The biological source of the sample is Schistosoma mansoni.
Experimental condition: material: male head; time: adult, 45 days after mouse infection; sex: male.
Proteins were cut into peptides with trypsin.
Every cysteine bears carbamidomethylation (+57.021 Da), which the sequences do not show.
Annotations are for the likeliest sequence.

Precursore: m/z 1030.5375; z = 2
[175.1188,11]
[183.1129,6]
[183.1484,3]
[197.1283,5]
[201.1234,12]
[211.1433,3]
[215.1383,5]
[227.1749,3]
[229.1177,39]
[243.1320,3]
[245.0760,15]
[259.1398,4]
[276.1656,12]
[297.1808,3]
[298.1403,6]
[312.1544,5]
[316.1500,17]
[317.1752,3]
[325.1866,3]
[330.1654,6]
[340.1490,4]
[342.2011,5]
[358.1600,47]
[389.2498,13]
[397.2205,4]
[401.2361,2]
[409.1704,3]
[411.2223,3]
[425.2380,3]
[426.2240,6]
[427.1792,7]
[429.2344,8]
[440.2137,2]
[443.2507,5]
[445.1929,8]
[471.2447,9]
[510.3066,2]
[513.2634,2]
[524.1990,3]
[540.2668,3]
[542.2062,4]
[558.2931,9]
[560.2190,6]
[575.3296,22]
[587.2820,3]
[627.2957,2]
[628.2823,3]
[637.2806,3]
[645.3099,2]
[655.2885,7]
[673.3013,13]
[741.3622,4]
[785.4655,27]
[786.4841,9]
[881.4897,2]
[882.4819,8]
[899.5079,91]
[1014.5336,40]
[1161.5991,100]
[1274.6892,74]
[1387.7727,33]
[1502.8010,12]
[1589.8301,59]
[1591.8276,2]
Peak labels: y1 175.12; y2 276.17; y3 389.25; y4 575.33; y6 785.47; y7 899.51; y8 1014.53; y9 1161.60; y10 1274.69; y11 1387.77; y12 1502.80; y13 1589.83; b2 229.12; b3 358.16; b4 471.24; b6 673.30; y2-NH3 259.14; y7-H2O 881.49; y7-NH3 882.48; b3-H2O 340.15; b5-H2O 540.27; b6-H2O 655.29; a2 201.12; a3 330.17; a4 443.25; a6 645.31; internal-PI-CO 183.15; internal-IT-H2O 197.13; internal-PI 211.14; internal-IT 215.14; internal-LL 227.17; internal-EI 243.13; internal-DE 245.08; internal-ISD-H2O 298.14; internal-ISD 316.15; internal-NPI 325.19; internal-DLL 342.20; internal-PIW 397.22; internal-ISDL 429.23; internal-DNPI 440.21; internal-DEIS 445.19; internal-PIWI 510.31
Peptide: LDEISDLLFDNPIWITR
Certainty: firm
Modifications: none
Precursor error: -1.0 ppm
Backbone bonds with an ion: 14 of 16
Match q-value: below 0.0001
Residues the ladder does not order: L1-D2, P12-I13